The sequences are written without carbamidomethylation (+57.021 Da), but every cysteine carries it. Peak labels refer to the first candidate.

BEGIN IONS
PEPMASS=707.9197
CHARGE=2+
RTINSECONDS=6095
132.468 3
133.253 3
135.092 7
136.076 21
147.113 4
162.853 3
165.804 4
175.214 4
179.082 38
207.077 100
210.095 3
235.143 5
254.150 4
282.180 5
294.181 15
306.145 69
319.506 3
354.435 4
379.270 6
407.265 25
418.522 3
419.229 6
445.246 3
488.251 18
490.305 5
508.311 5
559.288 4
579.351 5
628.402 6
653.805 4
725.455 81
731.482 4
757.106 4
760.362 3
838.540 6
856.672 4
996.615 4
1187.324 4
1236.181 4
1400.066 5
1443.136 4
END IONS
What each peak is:
mz,ion
207.077,b(1)
725.455,y(7)
306.145,b(2)
179.082,a(1)
407.265,internal-IPPV
136.076,imm(Y)
488.251,b(4)-H2O
294.181,internal-PPV
628.402,y(6)
838.540,y(8)
419.229,b(3)
579.351,internal-PPVLTA
508.311,internal-PPVLT
282.180,internal-AIP
996.615,y(10)
559.288,b(5)-H2O
147.113,y(1)
Proposed sequence: [Carbamyl]-YVISAIPPVLTAK - 0.90
Modifications: carbamylation on the N-terminus | Molecular formula: C67H111N15O18 | Calculated mass: 1413.8232 Da | Precursor mass error: +1.2 ppm | Matched intensity: 81% | Bonds covered: 7 of 12 | Precursor neutral mass: 1413.825 Da | Residues the ladder does not order: S4-A5, P8-A12

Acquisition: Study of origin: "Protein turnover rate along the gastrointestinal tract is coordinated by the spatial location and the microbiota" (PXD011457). Material from Mus musculus was analysed. The peptides come from proteins digested with trypsin. Precursor fragmentation: HCD.